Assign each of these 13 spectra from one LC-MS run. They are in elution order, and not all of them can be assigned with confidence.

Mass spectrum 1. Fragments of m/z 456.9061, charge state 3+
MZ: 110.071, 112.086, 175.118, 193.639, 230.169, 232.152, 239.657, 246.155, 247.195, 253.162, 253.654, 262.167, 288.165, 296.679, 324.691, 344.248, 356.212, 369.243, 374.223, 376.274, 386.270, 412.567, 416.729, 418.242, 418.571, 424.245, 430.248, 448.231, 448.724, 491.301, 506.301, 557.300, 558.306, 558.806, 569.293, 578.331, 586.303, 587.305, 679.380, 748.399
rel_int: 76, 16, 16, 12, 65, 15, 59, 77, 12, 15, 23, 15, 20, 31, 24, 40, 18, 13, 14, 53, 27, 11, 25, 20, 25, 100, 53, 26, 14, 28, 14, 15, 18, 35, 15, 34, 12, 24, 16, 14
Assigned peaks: 424.245 -> precursor-H3PO4+++ | 246.155 -> y2++ | 110.071 -> imm(H) | 230.169 -> intact tag | 376.274 -> y1+ | 578.331 -> y3+ | 296.679 -> b3-H3PO4++ | 491.301 -> y2+ | 386.270 -> b1+ | 448.231 -> b6-H3PO4++ | 253.654 -> b2-NH3++ | 679.380 -> y4+ | 112.086 -> imm(R-NH3) | 262.167 -> b2++ | 253.162 -> b2-H2O++ | 748.399 -> y5-H3PO4+ | 506.301 -> b2-NH3+ | 193.639 -> b1++
Top candidate: (tmt)-RHS(ph)TSDK(tmt) (confidence 98%)

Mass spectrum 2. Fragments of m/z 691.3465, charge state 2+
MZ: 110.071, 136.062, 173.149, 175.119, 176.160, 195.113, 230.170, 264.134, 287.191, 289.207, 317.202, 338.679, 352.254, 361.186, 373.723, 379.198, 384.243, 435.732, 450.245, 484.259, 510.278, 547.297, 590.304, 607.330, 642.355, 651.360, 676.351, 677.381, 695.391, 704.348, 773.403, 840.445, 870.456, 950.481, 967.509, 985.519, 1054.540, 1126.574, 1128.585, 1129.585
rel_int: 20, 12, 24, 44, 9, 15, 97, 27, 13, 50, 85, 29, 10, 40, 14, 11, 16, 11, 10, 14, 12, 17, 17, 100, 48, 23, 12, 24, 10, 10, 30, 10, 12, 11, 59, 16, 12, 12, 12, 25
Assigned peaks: 607.330 -> y5+ | 230.170 -> intact tag | 317.202 -> b1+ | 967.509 -> y9-H3PO4+ | 289.207 -> a1+ | 642.355 -> precursor-H3PO4++ | 175.119 -> y1+ | 773.403 -> y7-H3PO4+ | 338.679 -> y6-H3PO4++ | 677.381 -> b5-H3PO4+ | 110.071 -> imm(H) | 590.304 -> y5-NH3+ | 195.113 -> internal PP | 484.259 -> y9-H3PO4++ | 676.351 -> y6-H3PO4+ | 870.456 -> y8-H3PO4+ | 510.278 -> y4+ | 435.732 -> y8-H3PO4++
Top candidate: (tmt)-SPPPS(ph)PPTHR (confidence 99%)

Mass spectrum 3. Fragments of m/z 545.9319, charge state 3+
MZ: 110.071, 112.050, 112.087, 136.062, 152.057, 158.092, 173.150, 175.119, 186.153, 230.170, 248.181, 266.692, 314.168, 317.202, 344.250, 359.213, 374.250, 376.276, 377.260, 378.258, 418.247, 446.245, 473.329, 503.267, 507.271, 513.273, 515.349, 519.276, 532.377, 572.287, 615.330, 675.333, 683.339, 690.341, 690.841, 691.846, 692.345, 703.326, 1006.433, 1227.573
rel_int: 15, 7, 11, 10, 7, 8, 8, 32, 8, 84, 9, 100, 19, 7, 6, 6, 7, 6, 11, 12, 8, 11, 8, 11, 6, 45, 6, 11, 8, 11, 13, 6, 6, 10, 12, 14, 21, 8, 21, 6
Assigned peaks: 266.692 -> y2++ | 230.170 -> intact tag | 513.273 -> precursor-H3PO4+++ | 175.119 -> y1+ | 1006.433 -> b8-H3PO4+ | 503.267 -> b3+ | 446.245 -> b2+ | 572.287 -> b4-H3PO4+ | 112.087 -> imm(R-NH3) | 703.326 -> b5-H3PO4+ | 532.377 -> y2+ | 418.247 -> y5++ | 158.092 -> y1-NH3+ | 317.202 -> b1+ | 515.349 -> y2-NH3+
Top candidate: (tmt)-SEGS(ph)MSTDK(tmt)R (confidence 85%); or (tmt)-SEGSMS(ph)TDK(tmt)R (confidence 5%); or (tmt)-SEGSMST(ph)DK(tmt)R (confidence 5%)
The fragments leave the site open.

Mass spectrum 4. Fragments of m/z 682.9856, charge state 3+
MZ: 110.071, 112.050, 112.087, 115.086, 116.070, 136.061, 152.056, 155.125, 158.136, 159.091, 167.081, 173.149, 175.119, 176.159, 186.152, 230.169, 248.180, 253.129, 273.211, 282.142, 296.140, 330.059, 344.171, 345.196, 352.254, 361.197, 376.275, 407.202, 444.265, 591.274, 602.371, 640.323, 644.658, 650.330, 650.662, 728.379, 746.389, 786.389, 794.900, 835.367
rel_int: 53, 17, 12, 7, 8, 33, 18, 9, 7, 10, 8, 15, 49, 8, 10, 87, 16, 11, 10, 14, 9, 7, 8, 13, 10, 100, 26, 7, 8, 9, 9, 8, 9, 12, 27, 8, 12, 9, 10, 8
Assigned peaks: 230.169 -> intact tag | 110.071 -> imm(H) | 175.119 -> y1+ | 650.662 -> precursor-H3PO4+++ isotope | 345.196 -> b1+ | 112.087 -> imm(R-NH3) | 650.330 -> precursor-H3PO4+++ | 746.389 -> b5+ | 444.265 -> b2+ | 728.379 -> b5-H2O+ | 407.202 -> y3-H3PO4+
Top candidate: (tmt)-DVQSSLTHSSRDS(ph)YR (confidence 45%); or (tmt)-DVQSSLT(ph)HSSRDSYR (confidence 15%); or (tmt)-DVQSSLTHSS(ph)RDSYR (confidence 15%); or (tmt)-DVQSSLTHS(ph)SRDSYR (confidence 15%)
The fragments leave the site open.

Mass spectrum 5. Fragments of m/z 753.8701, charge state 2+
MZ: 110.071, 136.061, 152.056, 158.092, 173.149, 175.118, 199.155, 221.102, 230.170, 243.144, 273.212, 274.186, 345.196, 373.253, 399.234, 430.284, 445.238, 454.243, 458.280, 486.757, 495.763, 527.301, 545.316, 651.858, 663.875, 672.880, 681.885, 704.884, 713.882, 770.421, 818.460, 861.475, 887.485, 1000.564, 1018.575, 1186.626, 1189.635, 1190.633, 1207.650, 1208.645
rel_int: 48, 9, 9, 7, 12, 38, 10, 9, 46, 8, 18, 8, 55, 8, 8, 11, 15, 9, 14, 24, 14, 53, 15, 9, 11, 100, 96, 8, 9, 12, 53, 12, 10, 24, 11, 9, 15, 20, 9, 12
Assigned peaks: 345.196 -> b1+ | 527.301 -> b3-H3PO4+ | 818.460 -> y7-CH4SO+ | 110.071 -> imm(H) | 230.170 -> intact tag | 175.118 -> y1+ | 445.238 -> b6-H3PO4++ | 458.280 -> b2+ | 430.284 -> a2+ | 704.884 -> precursor-H3PO4++ | 274.186 -> y2+ | 373.253 -> y3+ | 158.092 -> y1-NH3+
Top candidate: (tmt)-DLS(ph)PQHM(ox)VVR (confidence 99%)

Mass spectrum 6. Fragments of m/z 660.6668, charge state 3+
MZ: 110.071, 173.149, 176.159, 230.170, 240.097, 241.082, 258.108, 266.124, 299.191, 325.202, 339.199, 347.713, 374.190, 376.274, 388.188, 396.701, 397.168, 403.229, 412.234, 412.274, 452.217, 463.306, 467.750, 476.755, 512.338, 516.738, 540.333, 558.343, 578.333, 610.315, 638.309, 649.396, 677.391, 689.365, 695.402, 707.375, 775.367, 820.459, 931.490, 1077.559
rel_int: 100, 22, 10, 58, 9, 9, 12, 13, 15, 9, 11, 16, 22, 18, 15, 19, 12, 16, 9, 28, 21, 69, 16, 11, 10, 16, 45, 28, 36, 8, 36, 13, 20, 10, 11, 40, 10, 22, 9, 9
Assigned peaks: 110.071 -> imm(H) | 463.306 -> y2+ | 230.170 -> intact tag | 540.333 -> b3-H3PO4+ | 707.375 -> y4+ | 578.333 -> y3+ | 638.309 -> b3+ | 412.274 -> b2-H3PO4+ | 820.459 -> y5+ | 452.217 -> b5++ | 677.391 -> b4-H3PO4+ | 376.274 -> y1+ | 467.750 -> b6-H3PO4++ | 403.229 -> b5-H3PO4++ | 516.738 -> b6++ | 388.188 -> b4++ | 266.124 -> internal QH | 258.108 -> internal QE | 397.168 -> b1+ | 339.199 -> b4-H3PO4++ | 775.367 -> b4+ | 689.365 -> y4-H2O+ | 931.490 -> y6-NH3+ | 240.097 -> internal QE-H2O | 1077.559 -> y7+ | 610.315 -> a3+
Top candidate: (tmt)-S(ph)LQHQEQLEDSK(tmt) (confidence 99%)

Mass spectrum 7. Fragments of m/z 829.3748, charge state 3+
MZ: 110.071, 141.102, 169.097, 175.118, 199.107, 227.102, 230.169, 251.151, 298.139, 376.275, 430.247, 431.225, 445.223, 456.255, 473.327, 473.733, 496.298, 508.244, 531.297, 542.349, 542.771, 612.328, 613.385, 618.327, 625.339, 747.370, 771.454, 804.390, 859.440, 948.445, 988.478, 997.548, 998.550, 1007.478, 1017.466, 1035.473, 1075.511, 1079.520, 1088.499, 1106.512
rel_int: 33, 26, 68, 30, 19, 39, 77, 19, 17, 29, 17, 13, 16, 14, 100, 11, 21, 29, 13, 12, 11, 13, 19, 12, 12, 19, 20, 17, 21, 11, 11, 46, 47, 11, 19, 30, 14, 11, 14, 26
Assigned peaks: 230.169 -> intact tag | 110.071 -> imm(H) | 175.118 -> y1+ | 508.244 -> b7-H3PO4++ | 496.298 -> y4+ | 859.440 -> y7+ | 251.151 -> b2++ | 445.223 -> b5++ | 1075.511 -> y9+ | 612.328 -> b3-NH3+ | 625.339 -> y5+ | 988.478 -> y8+ | 473.733 -> b6++
Top candidate: (tmt)-RDQMEGS(ph)PNSSESFEHIAR (confidence 85%)

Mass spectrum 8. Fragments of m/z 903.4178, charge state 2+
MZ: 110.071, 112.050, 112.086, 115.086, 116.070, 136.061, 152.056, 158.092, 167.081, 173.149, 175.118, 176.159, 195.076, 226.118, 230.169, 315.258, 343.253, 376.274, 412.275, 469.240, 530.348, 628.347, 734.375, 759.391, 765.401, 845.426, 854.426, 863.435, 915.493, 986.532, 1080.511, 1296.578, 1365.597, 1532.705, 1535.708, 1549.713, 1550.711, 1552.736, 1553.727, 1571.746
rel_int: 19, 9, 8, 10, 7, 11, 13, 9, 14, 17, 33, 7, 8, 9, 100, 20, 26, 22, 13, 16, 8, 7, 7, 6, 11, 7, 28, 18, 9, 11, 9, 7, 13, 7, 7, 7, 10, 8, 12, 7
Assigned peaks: 230.169 -> intact tag | 175.118 -> y1+ | 854.426 -> precursor-H3PO4++ | 343.253 -> b1+ | 315.258 -> a1+ | 412.275 -> b2-H3PO4+ | 1365.597 -> y13-H3PO4+ | 158.092 -> y1-NH3+ | 1080.511 -> y10+ | 112.086 -> imm(R-NH3) | 1296.578 -> y12+ | 628.347 -> b4-H3PO4+ | 734.375 -> y7+ | 759.391 -> b5-H3PO4+
Top candidate: (tmt)-LS(ph)SEMNTSTVNSAR (confidence 90%)

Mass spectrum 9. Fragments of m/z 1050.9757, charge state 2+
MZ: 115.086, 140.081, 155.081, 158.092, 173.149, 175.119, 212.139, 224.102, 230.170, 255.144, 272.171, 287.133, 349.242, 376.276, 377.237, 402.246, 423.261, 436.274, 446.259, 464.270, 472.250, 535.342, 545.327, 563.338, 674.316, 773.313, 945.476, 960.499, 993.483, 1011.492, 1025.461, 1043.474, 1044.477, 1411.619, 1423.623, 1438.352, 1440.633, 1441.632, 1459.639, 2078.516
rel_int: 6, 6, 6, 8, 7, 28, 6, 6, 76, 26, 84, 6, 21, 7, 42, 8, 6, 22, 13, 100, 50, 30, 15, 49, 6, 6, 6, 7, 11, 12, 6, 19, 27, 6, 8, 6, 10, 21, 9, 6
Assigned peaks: 464.270 -> b2+ | 272.171 -> y2+ | 230.170 -> intact tag | 472.250 -> y4+ | 563.338 -> b3+ | 377.237 -> b1+ | 535.342 -> a3+ | 175.119 -> y1+ | 255.144 -> y2-NH3+ | 436.274 -> a2+ | 349.242 -> a1+ | 1043.474 -> y10+ | 545.327 -> b3-H2O+ | 446.259 -> b2-H2O+ | 1440.633 -> y15-H3PO4+ | 158.092 -> y1-NH3+ | 960.499 -> b8-H3PO4+ | 155.081 -> internal PG | 1025.461 -> y10-H2O+
Top candidate: (tmt)-FSVPSGSS(ph)PGSQSDAEPR (confidence 60%); or (tmt)-FSVPS(ph)GSSPGSQSDAEPR (confidence 15%); or (tmt)-FSVPSGS(ph)SPGSQSDAEPR (confidence 15%)
The fragments leave the site open.

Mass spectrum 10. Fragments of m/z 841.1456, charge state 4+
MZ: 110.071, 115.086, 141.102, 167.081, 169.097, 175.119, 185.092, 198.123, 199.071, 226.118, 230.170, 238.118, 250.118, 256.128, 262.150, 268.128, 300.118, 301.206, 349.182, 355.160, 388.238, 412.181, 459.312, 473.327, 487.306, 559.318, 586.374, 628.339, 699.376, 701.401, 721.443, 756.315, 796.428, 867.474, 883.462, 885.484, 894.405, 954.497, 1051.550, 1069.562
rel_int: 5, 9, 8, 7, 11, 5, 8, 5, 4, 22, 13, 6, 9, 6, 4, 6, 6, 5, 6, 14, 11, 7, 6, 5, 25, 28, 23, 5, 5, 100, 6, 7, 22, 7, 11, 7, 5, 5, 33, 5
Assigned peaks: 701.401 -> b5+ | 1051.550 -> y11-H3PO4+ | 559.318 -> y5+ | 487.306 -> b3+ | 586.374 -> b4+ | 226.118 -> internal PQ | 796.428 -> y8-H3PO4+ | 355.160 -> internal PQE | 230.170 -> intact tag | 883.462 -> y9-H3PO4+ | 169.097 -> internal PA | 388.238 -> b2+ | 141.102 -> internal PA-CO | 185.092 -> internal PS | 167.081 -> internal PS-H2O | 867.474 -> b7-H2O+ | 885.484 -> b7+ | 412.181 -> internal PQEG | 459.312 -> a3+ | 349.182 -> y3+ | 256.128 -> internal SPA | 238.118 -> internal SPA-H2O | 300.118 -> internal DPS | 699.376 -> y7-H3PO4+ | 175.119 -> y1+ | 198.123 -> internal PQ-CO | 301.206 -> b1+ | 894.405 -> y8+ | 954.497 -> y10-H3PO4+ | 628.339 -> y6-H3PO4+ | 262.150 -> y2+
Top candidate: (tmt)-ASVVDPSTESSPAPQEGSEQPASPAS(ph)PLSSR (confidence 99%)

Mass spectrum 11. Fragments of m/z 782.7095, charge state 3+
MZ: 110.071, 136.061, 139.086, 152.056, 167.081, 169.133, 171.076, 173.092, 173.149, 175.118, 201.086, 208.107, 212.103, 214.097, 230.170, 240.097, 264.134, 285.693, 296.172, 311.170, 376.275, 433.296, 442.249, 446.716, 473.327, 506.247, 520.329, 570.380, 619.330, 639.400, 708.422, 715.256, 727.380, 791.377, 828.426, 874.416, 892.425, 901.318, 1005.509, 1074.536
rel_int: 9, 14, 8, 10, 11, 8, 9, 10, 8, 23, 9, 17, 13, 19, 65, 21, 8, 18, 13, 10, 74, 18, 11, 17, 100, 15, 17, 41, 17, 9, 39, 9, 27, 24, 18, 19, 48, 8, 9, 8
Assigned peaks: 473.327 -> y2+ | 376.275 -> y1+ | 230.170 -> intact tag | 892.425 -> b6+ | 570.380 -> y3+ | 727.380 -> b5-CH4SO+ | 791.377 -> b5+ | 874.416 -> b6-H2O+ | 828.426 -> b6-CH4SO+ | 285.693 -> y3++ | 619.330 -> b3+ | 506.247 -> b2+ | 442.249 -> b2-CH4SO+ | 173.092 -> internal TA | 1005.509 -> b7+ | 201.086 -> internal AE | 639.400 -> y4-H3PO4+ | 1074.536 -> b8-H2O+
Top candidate: (tmt)-M(ox)EIGDTLSTAEESS(ph)PPK(tmt) (confidence 90%); or (tmt)-M(ox)EIGDTLSTAEES(ph)SPPK(tmt) (confidence 5%)
The fragments leave the site open.

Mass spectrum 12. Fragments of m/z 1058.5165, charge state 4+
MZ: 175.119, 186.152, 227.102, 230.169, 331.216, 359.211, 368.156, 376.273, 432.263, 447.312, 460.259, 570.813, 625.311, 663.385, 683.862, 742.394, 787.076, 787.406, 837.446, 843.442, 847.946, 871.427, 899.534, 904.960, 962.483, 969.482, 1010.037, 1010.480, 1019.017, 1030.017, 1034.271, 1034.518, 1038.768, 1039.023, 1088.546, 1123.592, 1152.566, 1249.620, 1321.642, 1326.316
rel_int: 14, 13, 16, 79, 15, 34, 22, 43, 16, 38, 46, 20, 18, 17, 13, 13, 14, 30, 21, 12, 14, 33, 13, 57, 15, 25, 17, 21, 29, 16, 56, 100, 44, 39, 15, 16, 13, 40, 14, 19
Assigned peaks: 230.169 -> intact tag | 904.960 -> b14++ | 460.259 -> b2+ | 376.273 -> y1+ | 1249.620 -> y12+ | 447.312 -> y2+ | 359.211 -> b1+ | 871.427 -> b6+ | 1019.017 -> b16++ | 969.482 -> b15++ | 837.446 -> y6+ | 570.813 -> b8++ | 625.311 -> y12++ | 663.385 -> y4+ | 432.263 -> a2+ | 1123.592 -> b8-NH3+ | 227.102 -> internal PE | 331.216 -> a1+ | 1152.566 -> y11+ | 683.862 -> b10++ | 742.394 -> b5+ | 843.442 -> a6+
Top candidate: (tmt)-ETPQGELRPEVVEDEVPRS(ph)PVAEEPGGGGSSSSEAK(tmt) (confidence 90%)

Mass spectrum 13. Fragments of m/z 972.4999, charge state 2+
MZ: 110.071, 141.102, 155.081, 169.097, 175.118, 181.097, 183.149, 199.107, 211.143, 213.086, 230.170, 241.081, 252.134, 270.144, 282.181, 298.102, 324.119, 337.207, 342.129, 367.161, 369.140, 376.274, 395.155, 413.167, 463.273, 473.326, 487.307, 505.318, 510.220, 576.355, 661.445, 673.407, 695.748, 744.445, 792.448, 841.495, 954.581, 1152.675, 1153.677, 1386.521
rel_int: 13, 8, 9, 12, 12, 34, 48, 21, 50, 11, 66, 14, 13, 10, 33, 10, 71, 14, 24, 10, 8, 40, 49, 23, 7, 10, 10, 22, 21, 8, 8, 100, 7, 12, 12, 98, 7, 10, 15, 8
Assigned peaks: 673.407 -> y4+ | 841.495 -> y6+ | 230.170 -> intact tag | 211.143 -> internal PL | 183.149 -> internal PL-CO | 376.274 -> y1+ | 181.097 -> internal PT-H2O | 282.181 -> internal APL | 342.129 -> b3-H3PO4+ | 413.167 -> b4-H3PO4+ | 505.318 -> y2+ | 510.220 -> b5-H3PO4+ | 199.107 -> internal PT | 241.081 -> b2-H3PO4+ | 252.134 -> internal TAP-H2O | 169.097 -> internal AP | 744.445 -> y5+ | 487.307 -> y2-H2O+ | 1152.675 -> y9+ | 270.144 -> internal TAP | 141.102 -> internal AP-CO | 576.355 -> y3+ | 954.581 -> y7+
Top candidate: (ac)-S(ph)ETAPLAPTIPAPAEK(tmt) (confidence 60%); or (ac)-SET(ph)APLAPTIPAPAEK(tmt) (confidence 40%)
The fragments leave the site open.

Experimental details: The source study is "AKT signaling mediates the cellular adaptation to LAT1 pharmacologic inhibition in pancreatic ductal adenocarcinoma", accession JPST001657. Derived from Homo sapiens. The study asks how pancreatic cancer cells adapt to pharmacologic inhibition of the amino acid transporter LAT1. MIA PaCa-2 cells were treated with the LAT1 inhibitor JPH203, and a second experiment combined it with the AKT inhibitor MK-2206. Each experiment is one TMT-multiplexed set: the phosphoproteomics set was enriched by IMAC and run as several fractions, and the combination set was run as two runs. The protein sample was treated with trypsin for digestion. Mass spectrometer used: Q Exactive.